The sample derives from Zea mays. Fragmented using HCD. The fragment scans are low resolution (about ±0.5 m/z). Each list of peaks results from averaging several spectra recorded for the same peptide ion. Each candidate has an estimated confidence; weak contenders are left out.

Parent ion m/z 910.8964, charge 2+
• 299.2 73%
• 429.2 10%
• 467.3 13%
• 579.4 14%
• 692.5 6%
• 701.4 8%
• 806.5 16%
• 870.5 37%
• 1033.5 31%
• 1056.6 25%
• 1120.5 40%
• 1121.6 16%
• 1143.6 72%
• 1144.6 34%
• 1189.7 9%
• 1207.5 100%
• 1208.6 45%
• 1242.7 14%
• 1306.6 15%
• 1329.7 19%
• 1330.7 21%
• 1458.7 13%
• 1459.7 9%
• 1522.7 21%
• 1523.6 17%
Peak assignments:
870.5 → y8
1033.5 → y9
1120.5 → y10
1207.5 → y11
1306.6 → y12
1522.7 → y14
299.2 → b3
701.4 → b7
1458.7 → b14
579.4 → y5-H2O
1121.6 → y10 isotope
1208.6 → y11 isotope
1459.7 → b14 isotope
1523.6 → y14 isotope
Candidate peptides: {"NALESVSSYEGSM[+15.9949]SSEK": "fairly confident, 90%"}
Formula: C73H117N19O33S
Calculated monoisotopic mass: 1819.7782 Da
Intensity explained: 65%